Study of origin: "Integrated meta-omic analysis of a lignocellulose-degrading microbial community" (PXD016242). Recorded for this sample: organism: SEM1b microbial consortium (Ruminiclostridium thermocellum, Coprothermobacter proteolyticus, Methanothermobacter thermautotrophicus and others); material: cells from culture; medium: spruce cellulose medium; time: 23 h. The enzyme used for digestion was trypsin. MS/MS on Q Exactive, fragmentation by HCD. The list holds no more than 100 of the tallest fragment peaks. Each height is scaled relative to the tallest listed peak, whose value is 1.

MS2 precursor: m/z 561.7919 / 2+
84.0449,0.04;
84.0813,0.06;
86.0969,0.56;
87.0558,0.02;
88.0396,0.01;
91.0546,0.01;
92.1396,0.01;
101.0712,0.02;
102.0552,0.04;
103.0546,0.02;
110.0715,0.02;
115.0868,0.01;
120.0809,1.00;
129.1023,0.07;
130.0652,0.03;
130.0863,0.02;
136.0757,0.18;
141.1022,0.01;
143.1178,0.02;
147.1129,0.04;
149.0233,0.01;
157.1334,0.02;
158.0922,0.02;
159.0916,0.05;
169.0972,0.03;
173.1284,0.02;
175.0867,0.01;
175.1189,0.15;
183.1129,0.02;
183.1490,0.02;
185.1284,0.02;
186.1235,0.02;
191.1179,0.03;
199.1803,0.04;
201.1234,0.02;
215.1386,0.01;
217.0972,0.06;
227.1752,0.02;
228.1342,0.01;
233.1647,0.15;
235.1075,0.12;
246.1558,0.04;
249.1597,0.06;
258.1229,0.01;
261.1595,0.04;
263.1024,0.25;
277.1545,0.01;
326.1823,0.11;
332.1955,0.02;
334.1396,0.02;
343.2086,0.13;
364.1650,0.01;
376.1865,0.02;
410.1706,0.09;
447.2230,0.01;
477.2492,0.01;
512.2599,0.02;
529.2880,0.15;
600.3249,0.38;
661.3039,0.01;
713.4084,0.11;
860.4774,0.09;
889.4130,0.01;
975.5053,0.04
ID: FDFIAWPAR
Conf.: confident, 99%
Next best: none in contention
Calculated monoisotopic mass: 1121.5658 Da
Matched intensity: 77%
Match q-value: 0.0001
Species: Acetivibrio thermocellus
Assignments: y1 = 175.12, y2 = 246.16, y3 = 343.21, y4 = 529.29, y5 = 600.32, y6 = 713.41, y7 = 860.48, y8 = 975.51, b2 = 263.10, b3 = 410.17, y1-NH3 = 158.09, y3-NH3 = 326.18, y4-NH3 = 512.26, a2 = 235.11, int. PA-CO = 141.10, int. IA-CO = 157.13, int. PA = 169.10, int. IA = 185.13, int. FI-CO = 233.16, int. AW = 258.12, int. FI = 261.16, int. FIA = 332.20, int. DFI = 376.19, int. DFIA = 447.22, imm L/I = 86.10, imm D = 88.04, imm F = 120.08, imm W = 159.09